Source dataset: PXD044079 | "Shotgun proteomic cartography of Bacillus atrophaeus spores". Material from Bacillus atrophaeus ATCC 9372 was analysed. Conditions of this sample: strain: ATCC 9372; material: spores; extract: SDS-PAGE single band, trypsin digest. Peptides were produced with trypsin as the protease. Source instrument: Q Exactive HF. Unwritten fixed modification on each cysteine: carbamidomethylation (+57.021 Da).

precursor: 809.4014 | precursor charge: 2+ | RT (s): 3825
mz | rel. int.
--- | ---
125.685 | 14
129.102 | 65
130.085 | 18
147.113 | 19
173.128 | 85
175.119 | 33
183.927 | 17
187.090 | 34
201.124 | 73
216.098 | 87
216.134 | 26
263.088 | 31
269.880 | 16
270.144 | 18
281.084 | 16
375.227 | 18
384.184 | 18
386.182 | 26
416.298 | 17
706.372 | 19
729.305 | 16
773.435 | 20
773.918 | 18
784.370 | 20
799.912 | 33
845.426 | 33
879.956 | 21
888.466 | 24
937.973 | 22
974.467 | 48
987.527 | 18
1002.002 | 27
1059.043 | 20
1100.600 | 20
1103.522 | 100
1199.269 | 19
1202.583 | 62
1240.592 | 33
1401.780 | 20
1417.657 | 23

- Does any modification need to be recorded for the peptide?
  None to report.

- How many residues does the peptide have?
  14 residues.

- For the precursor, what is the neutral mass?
  Multiplying (m/z − 1.00728) by 2 gives a neutral mass of 1616.788 Da.

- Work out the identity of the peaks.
  129.102 = y1-18; 130.085 = y1-17; 147.113 = y1; 173.128 = a2; 201.124 = b2; 270.144 = b3-18; 375.227 = y3; 845.426 = y7; 974.467 = y8; 1103.522 = y9; 1202.583 = y10; 1417.657 = y12

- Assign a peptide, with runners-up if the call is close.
  SISQVEENDQLEVK
Confidence: 99%